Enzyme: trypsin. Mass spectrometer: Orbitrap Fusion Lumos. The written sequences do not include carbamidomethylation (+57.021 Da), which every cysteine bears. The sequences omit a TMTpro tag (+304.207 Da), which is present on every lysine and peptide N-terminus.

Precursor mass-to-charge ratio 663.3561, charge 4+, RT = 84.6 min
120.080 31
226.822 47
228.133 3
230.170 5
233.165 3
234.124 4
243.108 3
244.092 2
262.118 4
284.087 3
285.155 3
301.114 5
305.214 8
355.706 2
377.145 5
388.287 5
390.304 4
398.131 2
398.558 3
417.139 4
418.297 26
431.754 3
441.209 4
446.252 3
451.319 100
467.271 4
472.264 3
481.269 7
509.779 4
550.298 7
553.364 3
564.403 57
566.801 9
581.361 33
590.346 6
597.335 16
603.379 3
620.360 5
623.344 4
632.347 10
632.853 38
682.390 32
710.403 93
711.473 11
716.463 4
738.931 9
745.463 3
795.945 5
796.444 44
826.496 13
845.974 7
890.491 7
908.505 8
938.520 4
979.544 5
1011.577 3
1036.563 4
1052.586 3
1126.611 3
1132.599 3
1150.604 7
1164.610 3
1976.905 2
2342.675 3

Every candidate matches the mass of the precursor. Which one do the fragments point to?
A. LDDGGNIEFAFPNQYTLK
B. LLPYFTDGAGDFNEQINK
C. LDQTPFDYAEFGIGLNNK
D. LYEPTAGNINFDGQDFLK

Answer: D
b and y ions with a match: 3 for A, 2 for B, 2 for C and 13 for D.

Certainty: 99%
Peak annotations: 451.319 y1, 564.403 y2, 711.473 y3, 826.496 y4, 1011.577 y6, 1126.611 y7, 418.297 b1, 581.361 b2, 710.403 b3, 908.505 b5, 979.544 b6, 1036.563 b7, 1150.604 b8, 890.491 b5-18, 1132.599 b8-18, 390.304 a1, 553.364 a2, 228.133 int NI, 234.124 int NF-28, 243.108 int AGN, 244.092 int QD, 262.118 int NF, 285.155 int GNI, 301.114 int DGQ, 377.145 int NFD, 441.209 int PTAGN, 120.080 immonium F, 305.214 intact tag